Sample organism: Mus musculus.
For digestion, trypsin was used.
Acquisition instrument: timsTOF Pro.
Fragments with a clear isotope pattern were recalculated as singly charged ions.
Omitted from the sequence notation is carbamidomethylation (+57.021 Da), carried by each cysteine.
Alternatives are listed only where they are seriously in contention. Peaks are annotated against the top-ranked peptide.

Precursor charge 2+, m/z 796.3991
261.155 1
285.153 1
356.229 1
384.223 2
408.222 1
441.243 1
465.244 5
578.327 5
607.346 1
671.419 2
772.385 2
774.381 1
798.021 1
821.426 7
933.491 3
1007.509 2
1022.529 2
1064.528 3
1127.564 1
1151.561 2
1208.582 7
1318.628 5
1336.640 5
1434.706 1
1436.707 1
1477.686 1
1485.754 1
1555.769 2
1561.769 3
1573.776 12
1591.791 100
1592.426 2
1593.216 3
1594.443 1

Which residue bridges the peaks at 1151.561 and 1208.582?
The gap equals 57.021 and corresponds to glycine (G), which has a residue mass of 57.021.

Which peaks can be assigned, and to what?
y2+ +NK 261.16 | y3+ +F 408.22 | y4+ +G 465.24 | y5+ +L 578.33 | y7+ +GW 821.43 | y8+ +W 1007.51 | y9+ +G 1064.53 | y10+ +S 1151.56 | y11+ +G 1208.58 | y12+ +Q 1336.64 | b4+ 384.22 | b5+ +G 441.24 | b11+ 1127.56 | y12-H2O+ 1318.63 | a4+ 356.23 | precursor+ 1591.79 | internal-GVQ 285.15

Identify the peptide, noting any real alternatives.
VGVQGSGWGWLGFNK [99%]